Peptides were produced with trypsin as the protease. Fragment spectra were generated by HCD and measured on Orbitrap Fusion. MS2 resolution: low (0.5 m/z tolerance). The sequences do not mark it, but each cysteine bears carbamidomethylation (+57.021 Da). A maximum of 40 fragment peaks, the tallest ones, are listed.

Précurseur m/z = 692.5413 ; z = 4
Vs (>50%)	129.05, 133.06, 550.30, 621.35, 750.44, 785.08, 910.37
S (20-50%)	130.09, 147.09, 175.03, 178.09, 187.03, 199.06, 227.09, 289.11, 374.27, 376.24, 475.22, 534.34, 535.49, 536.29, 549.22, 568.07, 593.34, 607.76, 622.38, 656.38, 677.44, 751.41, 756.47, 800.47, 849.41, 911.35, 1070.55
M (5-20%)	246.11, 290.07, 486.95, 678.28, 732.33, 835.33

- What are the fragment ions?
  [(147.09, "y1 +K"), (246.11, "y2 +V"), (374.27, "y3 +Q"), (534.34, "y4 +C"), (621.35, "y5 +S"), (750.44, "y6 +E"), (910.37, "y7 +C"), (1070.55, "y8 +C"), (289.11, "b2 +KC"), (549.22, "b4 +M[+15.9949]L"), (677.44, "b5 +K"), (656.38, "b10++"), (756.47, "b12++ +AE"), (785.08, "b13++ +G"), (849.41, "b14++ +E"), (129.05, "y1-H2O"), (732.33, "y6-H2O"), (622.38, "y5 13C"), (751.41, "y6 13C"), (911.35, "y7 13C")]

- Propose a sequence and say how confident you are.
  KCM[+15.9949]LKPEFTCAEGECCESCQVK
Confidence: high

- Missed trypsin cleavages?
  1 missed: after K1.